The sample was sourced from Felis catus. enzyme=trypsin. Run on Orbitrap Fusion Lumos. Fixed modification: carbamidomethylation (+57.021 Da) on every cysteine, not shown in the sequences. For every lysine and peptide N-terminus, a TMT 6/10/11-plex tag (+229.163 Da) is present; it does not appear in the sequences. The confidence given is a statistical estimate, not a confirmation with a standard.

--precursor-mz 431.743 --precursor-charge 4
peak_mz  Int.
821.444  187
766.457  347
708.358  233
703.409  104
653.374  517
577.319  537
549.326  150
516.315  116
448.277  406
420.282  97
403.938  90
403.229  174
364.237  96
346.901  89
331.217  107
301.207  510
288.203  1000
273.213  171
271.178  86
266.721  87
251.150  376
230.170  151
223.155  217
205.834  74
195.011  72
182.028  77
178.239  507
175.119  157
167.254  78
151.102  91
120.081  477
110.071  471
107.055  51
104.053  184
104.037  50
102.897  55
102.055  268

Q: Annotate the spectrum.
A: E immonium 102.055; M immonium 104.053; H immonium 110.071; F immonium 120.081; y1 175.119; int LH-CO 223.155; tag ion 230.170; int LH 251.150; y2-NH3 271.178; a1 273.213; y2 288.203; b1 301.207; int LHL 364.237; y3 403.229; a2 420.282; b2 448.277; y4 516.315; a3 549.326; b3 577.319; y5 653.374; b4 708.358; y6 766.457; b5 821.444

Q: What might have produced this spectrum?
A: AFEMLHLHLDLR (0.99)

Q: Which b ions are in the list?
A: b1, b2, b3, b4 and b5.

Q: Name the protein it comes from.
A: Peptidase M1 leukotriene A4 hydrolase/aminopeptidase C-terminal domain-containing protein (RNPEP, A0ABI7YND1), residues 33 to 44.